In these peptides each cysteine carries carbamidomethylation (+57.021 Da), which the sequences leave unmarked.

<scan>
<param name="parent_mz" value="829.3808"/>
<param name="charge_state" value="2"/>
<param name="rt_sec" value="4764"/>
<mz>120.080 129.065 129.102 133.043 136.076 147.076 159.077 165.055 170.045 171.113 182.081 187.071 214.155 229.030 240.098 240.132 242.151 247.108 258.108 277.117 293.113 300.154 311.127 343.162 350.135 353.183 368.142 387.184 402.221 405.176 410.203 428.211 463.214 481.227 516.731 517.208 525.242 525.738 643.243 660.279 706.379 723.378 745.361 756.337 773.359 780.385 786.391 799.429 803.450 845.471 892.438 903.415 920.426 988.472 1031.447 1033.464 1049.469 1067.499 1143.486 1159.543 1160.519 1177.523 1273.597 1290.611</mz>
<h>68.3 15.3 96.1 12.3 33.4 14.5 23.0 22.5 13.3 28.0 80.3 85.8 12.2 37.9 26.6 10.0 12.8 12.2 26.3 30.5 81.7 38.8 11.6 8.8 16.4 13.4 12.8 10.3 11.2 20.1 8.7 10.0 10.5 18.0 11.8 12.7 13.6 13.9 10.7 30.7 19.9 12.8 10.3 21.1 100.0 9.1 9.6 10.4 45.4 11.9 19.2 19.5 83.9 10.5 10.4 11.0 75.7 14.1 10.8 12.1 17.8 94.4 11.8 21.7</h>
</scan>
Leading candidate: KQNCELFEQLGEY - 99%
Mass error: +1.0 ppm | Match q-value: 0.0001 | Precursor neutral mass: 1656.747 Da | Stretches of unproven order: K1-E5
Explained peaks:
* 120.08 = immonium F
* 133.04 = immonium C(cam)
* 136.08 = immonium Y
* 159.08 = internal GE-CO
* 171.11 = internal LG
* 182.08 = y1
* 187.07 = internal GE
* 214.16 = internal QL-CO
* 240.10 = internal EQ-H2O
* 240.13 = b2-NH3
* 242.15 = internal QL
* 258.11 = internal EQ
* 277.12 = internal FE
* 293.11 = y2-H2O
* 300.15 = internal LGE
* 311.13 = y2
* 350.14 = y3-H2O
* 368.14 = y3
* 387.18 = b6 2+
* 405.18 = internal FEQ
* 428.21 = internal EQLG
* 463.21 = y4-H2O
* 481.23 = y4
* 516.73 = b8-NH3 2+
* 517.21 = internal NCEL
* 525.24 = b8 2+
* 643.24 = b5-NH3
* 660.28 = b5
* 745.36 = a6
* 756.34 = b6-NH3
* 773.36 = b6
* 892.44 = a7
* 920.43 = b7
* 1031.45 = b8-H2O
* 1049.47 = b8
* 1177.52 = b9
* 1273.60 = b10-NH3
* 1290.61 = b10

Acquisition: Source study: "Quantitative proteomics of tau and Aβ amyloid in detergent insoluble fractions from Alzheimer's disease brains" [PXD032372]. The sample analysed here came from Homo sapiens. The sample: material: frontal cortex; clinical group: Alzheimer's disease. Proteolysis: Lys-N. Instrument: Orbitrap Eclipse; fragmentation: HCD.